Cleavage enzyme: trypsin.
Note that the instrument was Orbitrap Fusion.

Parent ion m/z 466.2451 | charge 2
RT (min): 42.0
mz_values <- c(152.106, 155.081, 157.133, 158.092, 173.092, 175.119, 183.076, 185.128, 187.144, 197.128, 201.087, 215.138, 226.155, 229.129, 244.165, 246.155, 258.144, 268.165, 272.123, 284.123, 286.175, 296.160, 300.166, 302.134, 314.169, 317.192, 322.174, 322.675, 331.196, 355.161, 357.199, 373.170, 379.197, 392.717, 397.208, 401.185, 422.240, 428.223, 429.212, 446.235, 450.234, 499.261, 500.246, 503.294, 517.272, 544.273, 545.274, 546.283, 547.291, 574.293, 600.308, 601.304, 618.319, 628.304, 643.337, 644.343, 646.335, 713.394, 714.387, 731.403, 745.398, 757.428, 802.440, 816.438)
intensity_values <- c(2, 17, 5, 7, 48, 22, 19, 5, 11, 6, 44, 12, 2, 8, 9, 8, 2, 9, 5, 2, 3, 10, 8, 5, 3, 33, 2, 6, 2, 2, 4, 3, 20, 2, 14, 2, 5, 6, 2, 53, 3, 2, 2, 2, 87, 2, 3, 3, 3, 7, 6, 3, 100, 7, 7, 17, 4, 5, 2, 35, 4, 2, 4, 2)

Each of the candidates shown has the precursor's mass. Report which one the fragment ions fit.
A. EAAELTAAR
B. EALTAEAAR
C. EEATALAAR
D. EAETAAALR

Answer: B

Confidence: firm, 99%
Annotated peaks:
- 175.119: y1
- 246.155: y2
- 317.192: y3
- 446.235: y4
- 517.272: y5
- 618.319: y6
- 731.403: y7
- 802.440: y8
- 201.087: b2
- 314.169: b3
- 158.092: y1-NH3
- 229.129: y2-NH3
- 300.166: y3-NH3
- 428.223: y4-H2O
- 429.212: y4-NH3
- 499.261: y5-H2O
- 500.246: y5-NH3
- 600.308: y6-H2O
- 713.394: y7-H2O
- 357.199: y7-H2O++
- 392.717: y8-H2O++
- 183.076: b2-H2O
- 296.160: b3-H2O
- 397.208: b4-H2O
- 173.092: a2
- 286.175: a3
- 157.133: internal-AL-CO
- 185.128: internal-AL
- 187.144: internal-LT-CO
- 197.128: internal-LT-H2O
- 215.138: internal-LT
- 272.123: internal-AEA
- 284.123: internal-TAE-H2O
- 302.134: internal-TAE
- 373.170: internal-TAEA